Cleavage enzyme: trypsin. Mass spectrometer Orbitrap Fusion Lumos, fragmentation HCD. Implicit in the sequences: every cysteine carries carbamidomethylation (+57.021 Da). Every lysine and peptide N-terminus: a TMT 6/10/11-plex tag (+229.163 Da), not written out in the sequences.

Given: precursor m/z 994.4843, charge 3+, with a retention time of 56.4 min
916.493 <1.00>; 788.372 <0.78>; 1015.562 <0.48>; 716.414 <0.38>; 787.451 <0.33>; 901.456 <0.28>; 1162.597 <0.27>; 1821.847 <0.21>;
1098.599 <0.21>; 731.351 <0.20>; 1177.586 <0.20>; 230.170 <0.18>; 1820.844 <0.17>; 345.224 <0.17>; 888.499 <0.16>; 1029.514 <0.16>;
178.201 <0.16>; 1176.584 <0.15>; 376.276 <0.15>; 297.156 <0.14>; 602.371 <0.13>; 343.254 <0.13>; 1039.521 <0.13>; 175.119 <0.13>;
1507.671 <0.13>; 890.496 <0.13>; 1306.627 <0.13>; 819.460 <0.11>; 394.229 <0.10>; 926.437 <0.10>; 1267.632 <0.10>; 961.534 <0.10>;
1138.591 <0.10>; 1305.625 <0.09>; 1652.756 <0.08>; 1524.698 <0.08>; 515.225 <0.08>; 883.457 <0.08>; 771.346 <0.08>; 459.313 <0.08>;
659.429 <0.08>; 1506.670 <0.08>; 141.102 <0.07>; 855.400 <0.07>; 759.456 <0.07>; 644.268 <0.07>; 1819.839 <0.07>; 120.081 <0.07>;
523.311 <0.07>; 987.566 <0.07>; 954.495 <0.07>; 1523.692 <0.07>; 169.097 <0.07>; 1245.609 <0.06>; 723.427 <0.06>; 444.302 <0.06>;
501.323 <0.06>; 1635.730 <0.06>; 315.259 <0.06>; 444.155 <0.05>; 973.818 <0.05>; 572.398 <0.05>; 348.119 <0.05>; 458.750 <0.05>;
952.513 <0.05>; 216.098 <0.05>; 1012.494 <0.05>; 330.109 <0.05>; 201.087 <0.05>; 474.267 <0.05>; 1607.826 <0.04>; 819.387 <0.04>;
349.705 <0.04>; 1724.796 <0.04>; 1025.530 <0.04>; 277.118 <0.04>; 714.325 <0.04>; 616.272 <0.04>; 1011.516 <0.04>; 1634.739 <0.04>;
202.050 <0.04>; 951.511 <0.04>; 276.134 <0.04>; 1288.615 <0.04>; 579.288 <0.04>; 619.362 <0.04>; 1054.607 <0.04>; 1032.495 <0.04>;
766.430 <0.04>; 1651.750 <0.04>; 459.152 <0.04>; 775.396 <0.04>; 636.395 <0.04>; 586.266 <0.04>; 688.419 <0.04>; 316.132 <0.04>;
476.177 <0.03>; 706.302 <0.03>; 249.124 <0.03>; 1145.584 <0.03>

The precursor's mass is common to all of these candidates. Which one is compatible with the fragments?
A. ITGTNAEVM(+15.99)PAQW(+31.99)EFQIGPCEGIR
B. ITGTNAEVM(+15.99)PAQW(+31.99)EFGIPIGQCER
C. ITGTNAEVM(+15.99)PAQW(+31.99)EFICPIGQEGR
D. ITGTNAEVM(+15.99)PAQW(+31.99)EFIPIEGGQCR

Chosen: A (ITGTNAEVM(+15.99)PAQW(+31.99)EFQIGPCEGIR).

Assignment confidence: strong, 90%
Matched peaks: 120.081 = immonium F; 141.102 = PA-CO internal; 169.097 = PA internal; 175.119 = y1; 201.087 = AE internal; 216.098 = TN internal; 230.170 = cleaved tag; 249.124 = EF-CO internal; 276.134 = FQ internal; 277.118 = EF internal; 297.156 = PAQ internal; 315.259 = a1; 316.132 = M(+15.99)PA internal; 330.109 = W(+31.99)E-H2O internal; 343.254 = b1; 345.224 = y3; 348.119 = W(+31.99)E internal; 444.155 = GPCE internal; 444.302 = b2; 474.267 = y4; 476.177 = QW(+31.99)E internal; 501.323 = b3; 515.225 = PAQW(+31.99) internal; 602.371 = b4; 644.268 = PAQW(+31.99)E internal; 688.419 = a5; 714.325 = y6-NH3; 716.414 = b5; 731.351 = y6; 759.456 = a6; 771.346 = y7-NH3; 787.451 = b6; 788.372 = y7; 888.499 = a7; 901.456 = y8; 916.493 = b7; 987.566 = a8; 1012.494 = y9-NH3; 1015.562 = b8; 1029.514 = y9; 1098.599 = b9-CH4SO; 1162.597 = b9; 1176.584 = y10; 1177.586 = y10 M+1; 1305.625 = y11; 1306.627 = y11 M+1; 1506.670 = y12-NH3; 1507.671 = y12-NH3 M+1; 1523.692 = y12; 1524.698 = y12 M+1; 1634.739 = y13-NH3; 1635.730 = y13-NH3 M+1; 1651.750 = y13; 1819.839 = y15